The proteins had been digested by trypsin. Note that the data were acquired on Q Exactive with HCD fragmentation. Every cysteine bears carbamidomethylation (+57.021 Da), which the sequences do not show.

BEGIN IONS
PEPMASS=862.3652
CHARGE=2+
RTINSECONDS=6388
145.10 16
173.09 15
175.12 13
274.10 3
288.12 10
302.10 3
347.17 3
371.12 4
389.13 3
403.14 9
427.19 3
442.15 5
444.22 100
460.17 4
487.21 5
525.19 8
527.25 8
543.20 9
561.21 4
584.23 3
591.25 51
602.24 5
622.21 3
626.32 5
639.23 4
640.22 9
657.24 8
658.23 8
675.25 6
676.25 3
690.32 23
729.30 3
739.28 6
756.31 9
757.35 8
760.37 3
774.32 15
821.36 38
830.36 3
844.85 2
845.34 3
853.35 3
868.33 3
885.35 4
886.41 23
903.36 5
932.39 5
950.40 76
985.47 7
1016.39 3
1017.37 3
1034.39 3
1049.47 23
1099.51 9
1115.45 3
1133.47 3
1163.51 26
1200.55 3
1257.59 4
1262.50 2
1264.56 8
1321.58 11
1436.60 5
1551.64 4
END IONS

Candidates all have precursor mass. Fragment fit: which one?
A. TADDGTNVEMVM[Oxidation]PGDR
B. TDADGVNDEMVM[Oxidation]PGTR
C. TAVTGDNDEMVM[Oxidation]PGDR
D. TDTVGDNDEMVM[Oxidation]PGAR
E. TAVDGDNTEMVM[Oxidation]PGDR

A, sequence TADDGTNVEMVM[Oxidation]PGDR. Totals of matched b and y ions: 23 for A, 7 for B, 13 for C, 1 for D and 13 for E.

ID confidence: 99%
Interpreted peaks:
175.12,y_1+ +R
347.17,y_3+ +GD
444.22,y_4+ +P
591.25,y_5+ +M[Oxidation]
690.32,y_6+ +V
821.36,y_7+ +M
950.40,y_8+ +E
1049.47,y_9+ +V
1163.51,y_10+ +N
1264.56,y_11+ +T
1321.58,y_12+ +G
1436.60,y_13+ +D
1551.64,y_14+ +D
173.09,b_2+ +TA
288.12,b_3+ +D
403.14,b_4+ +D
460.17,b_5+ +G
561.21,b_6+ +T
675.25,b_7+ +N
774.32,b_8+ +V
903.36,b_9+ +E
1034.39,b_10+ +M
1133.47,b_11+ +V
427.19,y_4-NH3+
527.25,y_5-CH4SO+
626.32,y_6-CH4SO+
886.41,y_8-CH4SO+
932.39,y_8-H2O+
985.47,y_9-CH4SO+
1099.51,y_10-CH4SO+
1200.55,y_11-CH4SO+
1257.59,y_12-CH4SO+
442.15,b_5-H2O+
543.20,b_6-H2O+
657.24,b_7-H2O+
658.23,b_7-NH3+
756.31,b_8-H2O+
885.35,b_9-H2O+
1016.39,b_10-H2O+
1017.37,b_10-NH3+
1115.45,b_11-H2O+
1262.50,b_12-H2O+
145.10,a_2+
830.36,p-CH4SO++
853.35,p-H2O++
274.10,int DGT
302.10,int ADD
389.13,int DDGT